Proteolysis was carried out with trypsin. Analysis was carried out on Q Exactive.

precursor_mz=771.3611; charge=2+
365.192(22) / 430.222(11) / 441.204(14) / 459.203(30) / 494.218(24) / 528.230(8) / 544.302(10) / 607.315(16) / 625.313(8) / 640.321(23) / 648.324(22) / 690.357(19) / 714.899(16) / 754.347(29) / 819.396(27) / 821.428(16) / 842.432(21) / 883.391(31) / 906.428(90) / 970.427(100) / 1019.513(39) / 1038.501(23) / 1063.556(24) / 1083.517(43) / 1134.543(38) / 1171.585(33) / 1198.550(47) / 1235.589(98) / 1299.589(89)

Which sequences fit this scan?
1) IETDLSEM(ox)IEAM(ox)K 0.99

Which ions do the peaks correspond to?
365.192 is y3, 441.204 is b4-H2O, 459.203 is b4, 607.315 is y5, 690.357 is y6-CH4SO, 754.347 is y6, 819.396 is y7-CH4SO, 883.391 is y7, 906.428 is y8-CH4SO, 970.427 is y8, 1019.513 is y9-CH4SO, 1083.517 is y9, 1134.543 is y10-CH4SO, 1198.550 is y10, 1235.589 is y11-CH4SO, 1299.589 is y11

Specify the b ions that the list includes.
b4.

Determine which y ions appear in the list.
y3, y5, y6, y7, y8, y9, y10 and y11.